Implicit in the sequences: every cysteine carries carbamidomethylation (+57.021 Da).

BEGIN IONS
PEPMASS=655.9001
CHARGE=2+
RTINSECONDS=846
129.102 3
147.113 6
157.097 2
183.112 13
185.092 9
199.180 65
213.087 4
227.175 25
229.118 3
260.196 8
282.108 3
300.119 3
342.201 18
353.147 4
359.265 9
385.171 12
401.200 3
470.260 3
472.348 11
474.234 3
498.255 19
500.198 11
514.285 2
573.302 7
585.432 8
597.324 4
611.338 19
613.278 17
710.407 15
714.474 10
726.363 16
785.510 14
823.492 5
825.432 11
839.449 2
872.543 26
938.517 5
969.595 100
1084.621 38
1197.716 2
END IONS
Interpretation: LLDPSAEIIVLK
Conf.: 99%
PTMs: none
Calculated monoisotopic mass: 1309.7857 Da
What each peak is:
129.10: y1-H2O+
147.11: y1+
157.10: internal-PS-CO
185.09: internal-PS
199.18: a2+
213.09: internal-DP
227.18: b2+
229.12: internal-LD
260.20: y2+
282.11: internal-DPS-H2O
300.12: internal-DPS
342.20: b3+
359.27: y3+
385.17: internal-PSAE
401.20: internal-SAEI
472.35: y4+
498.26: internal-PSAEI
585.43: y5+
597.32: b6+
611.34: internal-PSAEII
714.47: y6+
726.36: b7+
785.51: y7+
839.45: b8+
872.54: y8+
969.60: y9+
1084.62: y10+
1197.72: y11+

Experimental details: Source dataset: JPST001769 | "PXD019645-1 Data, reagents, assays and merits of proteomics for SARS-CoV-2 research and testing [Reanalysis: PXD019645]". Enzyme used for proteolysis: trypsin. Which instrument? Orbitrap Fusion Lumos.